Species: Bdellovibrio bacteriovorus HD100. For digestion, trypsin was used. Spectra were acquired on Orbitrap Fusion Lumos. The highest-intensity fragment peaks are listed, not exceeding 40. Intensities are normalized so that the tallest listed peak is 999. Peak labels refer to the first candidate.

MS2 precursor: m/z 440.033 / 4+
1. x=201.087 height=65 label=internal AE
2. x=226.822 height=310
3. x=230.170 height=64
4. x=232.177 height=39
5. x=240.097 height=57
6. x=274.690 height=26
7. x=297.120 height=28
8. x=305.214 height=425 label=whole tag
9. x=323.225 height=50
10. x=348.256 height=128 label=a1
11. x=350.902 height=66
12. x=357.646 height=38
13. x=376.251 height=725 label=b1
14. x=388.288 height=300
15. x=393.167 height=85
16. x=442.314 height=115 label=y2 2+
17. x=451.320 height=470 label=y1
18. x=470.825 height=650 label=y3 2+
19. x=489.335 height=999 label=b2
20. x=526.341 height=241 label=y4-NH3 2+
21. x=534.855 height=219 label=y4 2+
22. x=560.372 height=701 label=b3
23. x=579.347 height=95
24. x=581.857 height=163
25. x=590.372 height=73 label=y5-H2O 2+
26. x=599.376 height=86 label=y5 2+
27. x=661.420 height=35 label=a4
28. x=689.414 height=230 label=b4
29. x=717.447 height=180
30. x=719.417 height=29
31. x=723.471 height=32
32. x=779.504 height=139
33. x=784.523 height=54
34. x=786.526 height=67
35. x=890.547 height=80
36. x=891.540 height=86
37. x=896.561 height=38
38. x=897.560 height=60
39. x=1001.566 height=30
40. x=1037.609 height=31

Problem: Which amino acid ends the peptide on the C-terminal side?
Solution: K (lysine).

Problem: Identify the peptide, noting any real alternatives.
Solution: (+304.21)-ALAEQGK(+304.21)K(+304.21) 99%

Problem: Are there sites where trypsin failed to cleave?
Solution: 1 found, after K7.

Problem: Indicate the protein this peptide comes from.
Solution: Probable signale peptide (Bd2606, Q6MK10), residues 97 to 104.

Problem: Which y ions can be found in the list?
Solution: y1, y2, y3, y4 and y5.

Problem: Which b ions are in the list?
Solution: b1, b2, b3 and b4.